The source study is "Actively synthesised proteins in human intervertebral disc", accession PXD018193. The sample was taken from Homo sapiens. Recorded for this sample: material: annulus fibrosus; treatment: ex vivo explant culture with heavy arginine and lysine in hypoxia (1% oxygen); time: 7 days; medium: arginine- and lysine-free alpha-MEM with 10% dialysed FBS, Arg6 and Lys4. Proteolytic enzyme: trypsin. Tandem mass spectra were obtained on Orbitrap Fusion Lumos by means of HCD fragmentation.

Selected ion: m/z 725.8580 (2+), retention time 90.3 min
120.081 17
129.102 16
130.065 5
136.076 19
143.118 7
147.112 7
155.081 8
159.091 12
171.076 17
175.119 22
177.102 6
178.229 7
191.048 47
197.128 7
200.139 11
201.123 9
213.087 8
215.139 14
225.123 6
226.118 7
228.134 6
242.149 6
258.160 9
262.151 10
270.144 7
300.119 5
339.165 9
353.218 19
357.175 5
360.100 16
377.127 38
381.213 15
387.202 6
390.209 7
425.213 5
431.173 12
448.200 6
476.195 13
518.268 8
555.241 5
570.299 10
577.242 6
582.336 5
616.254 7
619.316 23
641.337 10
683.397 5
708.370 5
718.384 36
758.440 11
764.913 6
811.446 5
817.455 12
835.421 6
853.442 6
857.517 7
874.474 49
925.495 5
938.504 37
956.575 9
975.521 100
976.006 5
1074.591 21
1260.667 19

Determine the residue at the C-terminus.
It is arginine (R).

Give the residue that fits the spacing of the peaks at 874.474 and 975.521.
The separation is 101.047, consistent with threonine (T) at residue mass 101.048.

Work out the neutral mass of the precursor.
That works out to 1449.701 Da: (m/z − 1.00728) × 2.

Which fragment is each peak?
mz,ion
175.119,y1
262.151,y2
390.209,y4
518.268,y5
619.316,y6
718.384,y7
817.455,y8
874.474,y9
975.521,y10
1074.591,y11
1260.667,y12
191.048,b1
377.127,b2
476.195,b3
577.242,b4
616.254,b5-H2O
448.200,a3
201.123,int. VT
387.202,int. WVT
159.091,imm. W

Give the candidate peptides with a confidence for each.
[Carbamyl]-M[Oxidation]WVTGVVTQGASR, probable

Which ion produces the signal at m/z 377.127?
The m/z 377.127 peak is b2, meaning the first 2 residues (MW), charge 1+.

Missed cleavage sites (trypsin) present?
No site was missed.

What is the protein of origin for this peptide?
Lactadherin (MFGE8, Q08431), residues 136 to 148.

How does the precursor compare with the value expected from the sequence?
By calculation the m/z is 725.8590, which means an error of -1.4 ppm.